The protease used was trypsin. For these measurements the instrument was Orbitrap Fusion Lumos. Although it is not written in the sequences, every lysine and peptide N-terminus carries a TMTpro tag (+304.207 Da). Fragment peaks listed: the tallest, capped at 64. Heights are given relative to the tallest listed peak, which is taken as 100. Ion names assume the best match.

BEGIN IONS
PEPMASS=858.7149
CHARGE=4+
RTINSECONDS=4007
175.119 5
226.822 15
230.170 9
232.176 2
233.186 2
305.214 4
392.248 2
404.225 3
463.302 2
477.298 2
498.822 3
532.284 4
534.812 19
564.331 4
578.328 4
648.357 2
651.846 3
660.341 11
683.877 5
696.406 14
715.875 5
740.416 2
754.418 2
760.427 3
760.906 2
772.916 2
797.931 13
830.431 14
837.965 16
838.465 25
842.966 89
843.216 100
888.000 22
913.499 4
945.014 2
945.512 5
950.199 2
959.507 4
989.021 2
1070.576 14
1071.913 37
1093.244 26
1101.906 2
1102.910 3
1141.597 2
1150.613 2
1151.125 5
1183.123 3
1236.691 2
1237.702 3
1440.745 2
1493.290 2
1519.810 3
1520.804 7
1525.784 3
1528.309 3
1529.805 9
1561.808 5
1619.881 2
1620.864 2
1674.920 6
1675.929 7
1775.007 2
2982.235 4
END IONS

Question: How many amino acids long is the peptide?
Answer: 23 residues in total.

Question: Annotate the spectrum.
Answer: 175.119 [y1 +R], 404.225 [y3 +TQ], 532.284 [y4 +Q], 660.341 [y6 +GA], 959.507 [y8 +LW], 696.406 [y9^2 +K], 1674.920 [y12 +PAD], 837.965 [y12^2], 945.014 [y14^2 +DV], 1520.804 [y22^2], 760.906 [y22^4], 392.248 [b1 +S], 477.298 [b3^2 +EK], 534.812 [b4^2 +D], 578.328 [b5^2 +S], 651.846 [b6^2 +M[Oxidation]], 715.875 [b8^2 +GA], 1620.864 [b22-17^2], 305.214 [whole tag], 838.465 [y12^2 13C], 945.512 [y14^2 13C], 1675.929 [y12 13C]

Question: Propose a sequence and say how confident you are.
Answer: SEKDSM[Oxidation]GAIDVPADKLWGAQTQR
Chance of being right: 99%